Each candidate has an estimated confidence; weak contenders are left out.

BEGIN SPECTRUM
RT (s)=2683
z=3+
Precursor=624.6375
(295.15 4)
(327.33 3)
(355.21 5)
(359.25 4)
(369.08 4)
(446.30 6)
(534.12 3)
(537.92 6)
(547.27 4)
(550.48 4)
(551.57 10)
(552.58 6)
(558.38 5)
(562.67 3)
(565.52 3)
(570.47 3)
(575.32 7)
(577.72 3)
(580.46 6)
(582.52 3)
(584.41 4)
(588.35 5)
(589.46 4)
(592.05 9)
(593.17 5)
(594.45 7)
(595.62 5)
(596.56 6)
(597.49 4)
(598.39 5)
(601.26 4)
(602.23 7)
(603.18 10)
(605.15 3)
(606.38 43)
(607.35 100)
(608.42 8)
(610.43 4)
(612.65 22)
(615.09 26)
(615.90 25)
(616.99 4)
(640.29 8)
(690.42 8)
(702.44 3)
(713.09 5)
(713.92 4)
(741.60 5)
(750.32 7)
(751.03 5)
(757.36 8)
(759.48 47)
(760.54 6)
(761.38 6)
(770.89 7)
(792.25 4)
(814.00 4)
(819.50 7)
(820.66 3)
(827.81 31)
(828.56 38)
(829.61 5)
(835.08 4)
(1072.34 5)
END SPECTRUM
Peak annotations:
m/z 759.48: y15^2
m/z 592.05: b13^2
m/z 690.42: y6
m/z 757.36: b16^2
m/z 575.32: y5
m/z 761.38: y7
m/z 446.30: y4
m/z 355.21: b4
m/z 359.25: y3
Top hit: AGLLPSTPDTSAADESSPR, 90%
Chemical formula: C77H126N22O32 | Theoretical neutral mass: 1870.8908 Da | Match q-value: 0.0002 | Residues the ladder does not order: A1-L4, P5-A12, S17-R19

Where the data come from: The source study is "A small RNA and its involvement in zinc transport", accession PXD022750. Species sampled: Haloferax volcanii. Recorded for this sample: strain: H66; genotype: wild type; material: cells; extract: cytosolic fraction; medium: Hv-Ca medium with uracil; time: exponential phase (OD650 0.6-0.74). Proteins were subjected to digestion with trypsin. The spectra come from LTQ Orbitrap Velos, and fragmentation was by CID. The fragment scans are low resolution (about ±0.5 m/z).